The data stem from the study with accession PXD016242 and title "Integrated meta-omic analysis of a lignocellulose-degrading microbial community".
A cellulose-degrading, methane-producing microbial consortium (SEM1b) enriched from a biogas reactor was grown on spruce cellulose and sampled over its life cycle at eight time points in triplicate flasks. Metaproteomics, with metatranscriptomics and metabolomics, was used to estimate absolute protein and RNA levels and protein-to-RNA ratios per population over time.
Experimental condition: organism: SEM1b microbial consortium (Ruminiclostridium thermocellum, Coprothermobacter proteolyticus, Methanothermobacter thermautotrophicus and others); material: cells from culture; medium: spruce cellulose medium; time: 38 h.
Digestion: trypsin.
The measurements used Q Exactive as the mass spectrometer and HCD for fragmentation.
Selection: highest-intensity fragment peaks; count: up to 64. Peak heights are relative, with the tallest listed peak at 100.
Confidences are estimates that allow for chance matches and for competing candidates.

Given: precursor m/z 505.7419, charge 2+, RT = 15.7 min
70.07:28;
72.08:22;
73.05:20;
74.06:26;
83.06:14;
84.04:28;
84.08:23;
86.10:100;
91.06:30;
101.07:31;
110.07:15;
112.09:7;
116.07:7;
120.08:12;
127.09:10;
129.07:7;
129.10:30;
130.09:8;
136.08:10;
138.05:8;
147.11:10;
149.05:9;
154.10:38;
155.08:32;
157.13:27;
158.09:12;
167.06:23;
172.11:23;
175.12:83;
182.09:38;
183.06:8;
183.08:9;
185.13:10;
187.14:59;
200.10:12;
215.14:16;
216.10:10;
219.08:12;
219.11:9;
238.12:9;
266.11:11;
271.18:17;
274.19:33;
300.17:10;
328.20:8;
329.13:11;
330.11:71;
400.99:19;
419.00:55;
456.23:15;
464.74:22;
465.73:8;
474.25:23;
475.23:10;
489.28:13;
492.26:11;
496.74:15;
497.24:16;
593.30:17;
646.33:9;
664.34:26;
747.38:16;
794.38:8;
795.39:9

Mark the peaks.
- 175.12: y1
- 274.19: y2
- 492.26: y3
- 593.30: y4
- 664.34: y5
- 200.10: b2
- 158.09: y1-NH3
- 474.25: y3-H2O
- 475.23: y3-NH3
- 646.33: y5-H2O
- 747.38: y6-CH4SO
- 182.09: b2-H2O
- 183.08: b2-NH3
- 329.13: b3-H2O
- 330.11: b3-NH3
- 101.07: a1
- 172.11: a2
- 496.74: precursor-H2O^2+
- 72.08: imm V
- 74.06: imm T
- 84.04: imm Q-NH3
- 112.09: imm R-NH3
- 497.24: precursor-H2O^2+ isotope

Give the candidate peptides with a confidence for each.
QAM(ox)ATW(diox)VR (0.90)

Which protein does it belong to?
Uroporphyrinogen decarboxylase (URO-D) domain-containing protein (TEPIRE1_0326, U4QKJ7, Tepidanaerobacter acetatoxydans), residues 172 to 179.

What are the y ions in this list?
y1, y2, y3, y4 and y5.